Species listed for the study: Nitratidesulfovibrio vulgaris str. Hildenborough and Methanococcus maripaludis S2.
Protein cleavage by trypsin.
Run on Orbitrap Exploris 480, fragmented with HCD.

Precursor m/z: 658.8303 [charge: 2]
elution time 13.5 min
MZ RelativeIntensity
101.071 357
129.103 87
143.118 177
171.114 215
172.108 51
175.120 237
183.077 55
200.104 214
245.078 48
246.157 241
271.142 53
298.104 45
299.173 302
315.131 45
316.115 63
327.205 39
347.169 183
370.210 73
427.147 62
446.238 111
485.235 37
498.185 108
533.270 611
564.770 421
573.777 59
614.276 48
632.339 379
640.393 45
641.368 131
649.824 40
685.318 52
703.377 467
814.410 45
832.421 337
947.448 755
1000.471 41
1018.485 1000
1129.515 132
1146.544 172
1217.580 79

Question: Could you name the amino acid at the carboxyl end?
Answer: Arginine (R)

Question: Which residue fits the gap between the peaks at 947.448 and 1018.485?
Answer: A gap of 71.037 fits alanine (A), residue mass 71.037.

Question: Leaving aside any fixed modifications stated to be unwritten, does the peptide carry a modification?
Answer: The answer is no.

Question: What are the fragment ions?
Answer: [(101.071, "Imm-Q"), (143.118, "a2"), (171.114, "b2"), (172.108, "internal-AQ-28"), (175.120, "y1"), (200.104, "internal-AQ"), (245.078, "internal-DE"), (271.142, "internal-AQA"), (298.104, "internal-ADE-18"), (299.173, "b3"), (315.131, "internal-QAD"), (316.115, "internal-ADE"), (347.169, "y3"), (370.210, "b4"), (446.238, "y4"), (485.235, "b5"), (533.270, "y5"), (564.770, "y11-18^2+"), (573.777, "y11^2+"), (614.276, "b6"), (632.339, "y6"), (649.824, "precursor-18^2+"), (685.318, "b7"), (703.377, "y7"), (814.410, "y8-18"), (832.421, "y8"), (947.448, "y9"), (1000.471, "y10-18"), (1018.485, "y10"), (1129.515, "y11-17"), (1146.544, "y11"), (1217.580, "y12")]

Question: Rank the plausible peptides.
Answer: VAQADEAVSVGDR
Reliability: confident

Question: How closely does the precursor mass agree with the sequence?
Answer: Referenced to the computed m/z of 658.8257, the error is +7.0 ppm.

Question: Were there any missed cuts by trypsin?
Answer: None present.

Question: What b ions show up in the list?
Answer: b2, b3, b4, b5, b6 and b7.